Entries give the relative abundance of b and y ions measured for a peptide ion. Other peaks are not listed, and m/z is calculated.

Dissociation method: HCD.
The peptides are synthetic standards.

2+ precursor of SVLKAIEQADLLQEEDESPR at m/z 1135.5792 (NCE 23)
• 272.172 (19) "y2+"
• 359.204 (75) "y3+"
• 488.246 (33) "y4+"
• 499.324 (19) "b5+"
• 612.408 (56) "b6+"
• 741.451 (55) "b7+"
• 861.358 (22) "y7+"
• 985.987 (20) "y17++"
• 989.417 (81) "y8+"
• 1042.529 (100) "y18++"
• 1055.573 (53) "b10+"
• 1102.501 (30) "y9+"
• 1168.657 (27) "b11+"
• 1215.585 (53) "y10+"
• 1281.741 (22) "b12+"
• 1330.612 (31) "y11+"
• 1401.649 (20) "y12+"

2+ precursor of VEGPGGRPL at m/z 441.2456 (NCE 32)
• 132.102 (2) "y1+"
• 229.118 (22) "b2+"
• 229.155 (5) "y2+"
• 286.140 (4) "b3+"
• 298.679 (45) "y6++"
• 327.190 (7) "y7++"
• 385.256 (1) "y3+"
• 442.277 (10) "y4+"
• 499.299 (49) "y5+"
• 596.352 (24) "y6+"
• 653.373 (100) "y7+"
• 750.389 (1) "b8+"
• 782.416 (21) "y8+"

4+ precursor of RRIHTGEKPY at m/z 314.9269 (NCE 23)
• 188.456 (19) "b4+++"
• 279.134 (27) "y2+"
• 282.180 (100) "b4++"
• 347.674 (14) "y6++"
• 359.209 (14) "b9+++"
• 361.214 (15) "b6++"
• 407.229 (11) "y3+"
• 425.736 (20) "b7++"
• 489.783 (24) "b8++"
• 536.271 (9) "y4+"
• 593.293 (20) "y5+"

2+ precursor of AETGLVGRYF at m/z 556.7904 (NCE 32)
• 166.086 (10) "y1+"
• 201.087 (73) "b2+"
• 302.135 (10) "b3+"
• 321.174 (3) "y5++"
• 329.150 (7) "y2+"
• 359.156 (8) "b4+"
• 377.716 (3) "y6++"
• 392.719 (1) "b8++"
• 406.227 (1) "y7++"
• 456.751 (1) "y8++"
• 472.240 (7) "b5+"
• 474.251 (1) "b9++"
• 485.251 (5) "y3+"
• 542.272 (100) "y4+"
• 571.309 (1) "b6+"
• 641.341 (94) "y5+"
• 754.425 (21) "y6+"
• 784.431 (3) "b8+"
• 811.446 (46) "y7+"
• 912.494 (53) "y8+"
• 947.495 (2) "b9+"
• 1041.536 (1) "y9+"

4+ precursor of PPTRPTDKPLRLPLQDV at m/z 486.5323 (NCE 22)
• 118.086 (15) "y1+"
• 233.113 (25) "y2+"
• 361.172 (2) "y3+"
• 383.198 (3) "b7++"
• 420.579 (2) "b11+++"
• 447.246 (3) "b8++"
• 458.273 (4) "b12+++"
• 477.293 (2) "y8++"
• 490.624 (3) "b13+++"
• 528.319 (27) "b14+++"
• 571.005 (82) "b15+++"
• 609.348 (100) "b16+++"
• 616.023 (5) "y16+++"
• 791.975 (5) "b14++"
• 893.484 (1) "b8+"

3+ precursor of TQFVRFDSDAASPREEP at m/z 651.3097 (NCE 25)
• 116.071 (14) "y1+"
• 230.114 (42) "b2+"
• 314.158 (6) "y5++"
• 316.679 (1) "b5++"
• 357.674 (7) "y6++"
• 377.182 (5) "b3+"
• 393.193 (2) "y7++"
• 428.712 (1) "y8++"
• 447.727 (3) "b7++"
• 476.250 (1) "b4+"
• 491.243 (2) "b8++"
• 530.257 (1) "y4+"
• 548.757 (21) "b9++"
• 584.275 (23) "b10++"
• 619.794 (12) "b11++"
• 627.310 (36) "y5+"
• 632.352 (1) "b5+"
• 663.310 (5) "b12++"
• 714.342 (33) "y6+"
• 738.839 (6) "y13++"
• 785.379 (26) "y7+"
• 788.374 (16) "y14++"
• 854.408 (2) "b15++"
• 856.416 (9) "y8+"
• 861.908 (100) "y15++"
• 894.447 (3) "b7+"
• 918.929 (26) "b16++"
• 925.937 (2) "y16++"
• 971.443 (2) "y9+"
• 981.479 (2) "b8+"
• 1058.475 (3) "y10+"
• 1096.506 (7) "b9+"
• 1167.543 (5) "b10+"
• 1238.580 (2) "b11+"

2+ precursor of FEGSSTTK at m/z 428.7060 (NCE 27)
• 147.113 (2) "y1+"
• 248.160 (4) "y2+"
• 277.118 (23) "b2+"
• 334.140 (1) "b3+"
• 349.208 (1) "y3+"
• 436.240 (2) "y4+"
• 523.272 (2) "y5+"
• 580.294 (100) "y6+"
• 709.336 (36) "y7+"

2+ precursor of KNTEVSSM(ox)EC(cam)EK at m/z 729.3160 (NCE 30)
• 147.113 (25) "y1+"
• 243.145 (34) "b2+"
• 276.155 (16) "y2+"
• 330.172 (8) "b6++"
• 344.193 (14) "b3+"
• 436.186 (27) "y3+"
• 473.235 (21) "b4+"
• 565.229 (19) "y4+"
• 572.304 (42) "b5+"
• 659.336 (11) "b6+"
• 799.296 (29) "y6+"
• 886.328 (100) "y7+"
• 985.396 (70) "y8+"
• 1022.446 (14) "b9+"
• 1114.439 (34) "y9+"
• 1215.487 (71) "y10+"
• 1311.519 (21) "b11+"
• 1329.530 (49) "y11+"